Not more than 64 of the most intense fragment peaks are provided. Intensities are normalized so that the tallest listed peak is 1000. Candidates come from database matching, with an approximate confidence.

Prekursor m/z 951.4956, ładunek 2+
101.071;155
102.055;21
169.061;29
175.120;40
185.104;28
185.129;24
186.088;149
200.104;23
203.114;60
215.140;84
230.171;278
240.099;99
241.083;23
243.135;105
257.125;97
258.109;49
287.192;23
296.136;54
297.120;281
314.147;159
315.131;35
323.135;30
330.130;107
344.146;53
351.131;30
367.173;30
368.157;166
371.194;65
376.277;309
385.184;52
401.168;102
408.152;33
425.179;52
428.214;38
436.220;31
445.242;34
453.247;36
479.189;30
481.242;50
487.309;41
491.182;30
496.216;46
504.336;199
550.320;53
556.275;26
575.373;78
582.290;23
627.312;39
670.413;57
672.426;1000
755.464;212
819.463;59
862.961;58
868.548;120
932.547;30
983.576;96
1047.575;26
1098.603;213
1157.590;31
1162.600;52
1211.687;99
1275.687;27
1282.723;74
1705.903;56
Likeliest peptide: LEQGQAIDDLM(ox)PAQK(tmt) (secure, 99%)
Modifications: oxidation on M11 and a TMT 6/10/11-plex tag on K15; Mass error: -0.0 ppm; Cleavages seen: 13 of 14; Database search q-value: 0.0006; Species: Homo sapiens; Observed mass: 1900.977 Da
Assigned peaks:
101.071;155 immonium Q
102.055;21 immonium E
169.061;29 unknown
175.120;40 unknown
185.104;28 unknown
185.129;24 unknown
186.088;149 unknown
200.104;23 unknown
203.114;60 unknown
215.140;84 a2
230.171;278 tag ion
240.099;99 unknown
241.083;23 unknown
243.135;105 b2
257.125;97 int. GQA
258.109;49 unknown
287.192;23 unknown
296.136;54 unknown
297.120;281 int. EQG-18
314.147;159 int. QGQ
315.131;35 int. EQG
323.135;30 unknown
330.130;107 unknown
344.146;53 int. IDD
351.131;30 unknown
367.173;30 unknown
368.157;166 unknown
371.194;65 b3
376.277;309 y1
385.184;52 int. QGQA
401.168;102 unknown
408.152;33 unknown
425.179;52 unknown
428.214;38 b4
436.220;31 unknown
445.242;34 unknown
453.247;36 unknown
479.189;30 unknown
481.242;50 unknown
487.309;41 y2-17
491.182;30 int. DDLM(ox)
496.216;46 unknown
504.336;199 y2
550.320;53 unknown
556.275;26 b5
575.373;78 y3
582.290;23 unknown
627.312;39 b6
670.413;57 unknown
672.426;1000 y4
755.464;212 y5-64
819.463;59 y5
862.961;58 unknown
868.548;120 y6-64
932.547;30 y6
983.576;96 y7-64
1047.575;26 y7
1098.603;213 y8-64
1157.590;31 unknown
1162.600;52 y8
1211.687;99 y9-64
1275.687;27 y9
1282.723;74 y10-64
1705.903;56 unknown

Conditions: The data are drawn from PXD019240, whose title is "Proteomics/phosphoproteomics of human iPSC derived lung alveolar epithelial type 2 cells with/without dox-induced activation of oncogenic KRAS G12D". The sample material stems from Homo sapiens. Conditions of this sample: strain: iPSC line with NKX2-1 GFP and SFTPC tdTomato reporters; material: iPSC-derived alveolar epithelial type 2 cells; genotype: doxycycline-inducible KRAS G12D in AAVS1; extract: whole proteome; tmt mix: doxycycline vs vehicle. Protein digestion was performed with trypsin. Mass spectrometer: Q Exactive HF-X. Processing: isotope clusters collapsed and converted to charge 1; other peaks left as measured.